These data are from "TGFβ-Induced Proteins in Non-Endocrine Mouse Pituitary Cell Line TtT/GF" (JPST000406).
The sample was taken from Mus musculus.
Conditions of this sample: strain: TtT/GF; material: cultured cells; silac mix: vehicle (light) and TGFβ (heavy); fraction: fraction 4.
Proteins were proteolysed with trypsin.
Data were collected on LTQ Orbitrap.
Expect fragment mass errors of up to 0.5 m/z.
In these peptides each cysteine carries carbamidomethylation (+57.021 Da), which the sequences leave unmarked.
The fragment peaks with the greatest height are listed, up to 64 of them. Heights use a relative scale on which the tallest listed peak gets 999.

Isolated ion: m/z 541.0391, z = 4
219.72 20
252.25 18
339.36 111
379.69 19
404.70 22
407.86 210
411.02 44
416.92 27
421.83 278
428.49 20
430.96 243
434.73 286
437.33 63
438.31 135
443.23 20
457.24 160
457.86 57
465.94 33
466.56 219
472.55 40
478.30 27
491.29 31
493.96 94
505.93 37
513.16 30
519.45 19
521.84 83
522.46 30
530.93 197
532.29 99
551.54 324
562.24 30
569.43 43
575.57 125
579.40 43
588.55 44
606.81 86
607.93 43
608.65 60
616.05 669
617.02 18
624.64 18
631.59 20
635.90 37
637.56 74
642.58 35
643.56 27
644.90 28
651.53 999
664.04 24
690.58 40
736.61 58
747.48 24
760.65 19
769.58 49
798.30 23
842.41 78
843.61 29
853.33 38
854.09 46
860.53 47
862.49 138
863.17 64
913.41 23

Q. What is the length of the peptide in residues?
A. It contains 20 residues.

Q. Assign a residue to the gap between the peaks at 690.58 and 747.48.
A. Spacing 56.90 -> glycine (G), residue mass 57.02.

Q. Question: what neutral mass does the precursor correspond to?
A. The m/z less the proton mass (1.00728), all multiplied by 4, is 2160.127 Da.

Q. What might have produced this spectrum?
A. AR(+6)PFPDGLAEDIDK(+6)GEVSAR(+6) (very strong, 99%)

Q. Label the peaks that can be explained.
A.
339.36 y3
430.96 b8++
434.73 y12+++
438.31 y4
466.56 b9++ or y13-H2O+++
478.30 b4
493.96 y9++
521.84 b10-H2O++
530.93 b10++
551.54 y10++
575.57 b5 or b16+++
588.55 b11++
616.05 y11++
644.90 b12++
651.53 y12++
690.58 b6
736.61 y14++
747.48 b7
769.58 b14++
860.53 b8
862.49 b16++

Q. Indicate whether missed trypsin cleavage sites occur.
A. No site was missed.